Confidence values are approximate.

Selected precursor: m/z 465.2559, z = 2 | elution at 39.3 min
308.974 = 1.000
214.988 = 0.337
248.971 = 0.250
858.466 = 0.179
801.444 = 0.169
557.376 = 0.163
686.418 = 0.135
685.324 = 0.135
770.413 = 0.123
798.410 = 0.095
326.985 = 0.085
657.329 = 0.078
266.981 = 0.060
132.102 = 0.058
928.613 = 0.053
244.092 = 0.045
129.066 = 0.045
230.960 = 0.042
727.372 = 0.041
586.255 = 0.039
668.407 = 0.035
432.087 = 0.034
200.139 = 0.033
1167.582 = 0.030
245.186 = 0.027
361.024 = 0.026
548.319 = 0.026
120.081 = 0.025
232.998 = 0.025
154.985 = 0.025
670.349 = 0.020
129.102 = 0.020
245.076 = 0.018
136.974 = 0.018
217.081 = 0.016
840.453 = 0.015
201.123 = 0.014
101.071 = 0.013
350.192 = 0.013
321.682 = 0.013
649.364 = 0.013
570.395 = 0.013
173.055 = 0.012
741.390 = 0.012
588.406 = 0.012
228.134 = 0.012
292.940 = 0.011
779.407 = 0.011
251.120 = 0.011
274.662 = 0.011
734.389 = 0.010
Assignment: AGDEGRVLL
Assignment confidence: 99%
Could also be: none in contention
Modifications: none
Molecular formula: C39H68N12O14
Backbone bonds with an ion: 7 of 8
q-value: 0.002
Source protein: F-box only protein 46 (FBXO46, Q6PJ61)
Location: 78-86
Measured neutral mass: 928.497 Da
Identified fragments:
a2+	101.071
b2+	129.066
y1+	132.102
b3+	244.092
y2+	245.186
y5+	557.376
b6+	586.255
a7+	657.329
y6-H2O+	668.407
b7+	685.324
y6+	686.418
a8+	770.413
b8+	798.410
y7+	801.444
y8-H2O+	840.453
y8+	858.466

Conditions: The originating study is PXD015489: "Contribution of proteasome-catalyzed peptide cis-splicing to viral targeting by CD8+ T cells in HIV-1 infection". Organism: Homo sapiens. Conditions of this sample: strain: C8166; material: T cell line cells; treatment: HIV-1 IIIB infection; extract: HLA class I-bound peptides (W6/32 immunoprecipitation). Digestion enzyme: none used. Spectra were acquired on Orbitrap Fusion Lumos.